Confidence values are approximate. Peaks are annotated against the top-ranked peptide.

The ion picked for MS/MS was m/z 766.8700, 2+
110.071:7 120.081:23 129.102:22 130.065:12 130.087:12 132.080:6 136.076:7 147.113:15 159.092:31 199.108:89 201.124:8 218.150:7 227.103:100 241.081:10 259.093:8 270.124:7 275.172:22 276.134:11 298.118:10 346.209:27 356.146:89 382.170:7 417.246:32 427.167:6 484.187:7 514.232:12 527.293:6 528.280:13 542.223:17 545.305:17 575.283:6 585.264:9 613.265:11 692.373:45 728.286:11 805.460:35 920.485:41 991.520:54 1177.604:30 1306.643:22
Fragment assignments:
y1 +K	147.113
y2 +A	218.150
y3 +G	275.172
y4 +A	346.209
y5 +A	417.246
y6 +Q	545.305
y7 +F	692.373
y8 +L	805.460
y9 +D	920.485
y10 +A	991.520
y11 +W	1177.604
y12 +E	1306.643
b2 +PE	227.103
b3 +E	356.146
b4 +W	542.223
b5 +A	613.265
b6 +D	728.286
y1-H2O	129.102
y1-NH3	130.087
y2-NH3	201.124
y6-NH3	528.280
a2	199.108
a4	514.232
a5	585.264
internal EE-H2O	241.081
internal EE	259.093
internal FQ	276.134
immonium F	120.081
immonium W	159.092
Peptide candidates:
- PEEWADLFQAAGAK [99%]
Molecular formula: C70H101N17O22
Monoisotopic mass: 1531.7307 Da
Precursor error: -3.4 ppm
Share of listed intensity explained: 91%
Backbone bonds with an ion: 12 of 13
From protein: Tissue alpha-L-fucosidase (FUCA1, P04066)
Location: 117-130
Taxon: Homo sapiens
Stretches of unproven order: P1-E2

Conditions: Sample origin: Homo sapiens. Which fragmentation method? HCD.